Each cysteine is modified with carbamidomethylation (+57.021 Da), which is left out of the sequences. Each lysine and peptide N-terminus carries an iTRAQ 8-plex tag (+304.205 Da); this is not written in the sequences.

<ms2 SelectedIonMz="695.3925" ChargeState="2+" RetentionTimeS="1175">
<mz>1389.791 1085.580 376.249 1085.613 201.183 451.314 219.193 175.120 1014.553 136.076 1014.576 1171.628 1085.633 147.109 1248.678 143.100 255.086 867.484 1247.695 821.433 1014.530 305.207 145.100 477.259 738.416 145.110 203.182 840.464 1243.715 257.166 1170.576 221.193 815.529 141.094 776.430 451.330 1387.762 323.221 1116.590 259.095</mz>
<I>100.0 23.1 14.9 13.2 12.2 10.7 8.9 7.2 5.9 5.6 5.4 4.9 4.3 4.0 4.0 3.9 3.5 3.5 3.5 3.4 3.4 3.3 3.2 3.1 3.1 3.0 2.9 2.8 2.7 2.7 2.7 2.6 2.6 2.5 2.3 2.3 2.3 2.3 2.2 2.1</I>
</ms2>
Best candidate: AFQ(deam)TSLYVR - uncertain
Observed mass: 1388.770 Da
Identified fragments:
imm. Y: 136.076
y1: 175.120
b1: 376.249
y6: 738.416
y8: 1014.530
b7: 1116.590

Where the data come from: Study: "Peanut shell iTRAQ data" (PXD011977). The sample is from Arachis hypogaea. Sample conditions: run type: fraction series; material: shell; extract: high-pH reversed-phase peptide fraction; itraq channels: mixed treatment conditions. Protein cleavage by trypsin. The mass spectrometer used for acquisition was TripleTOF 5600.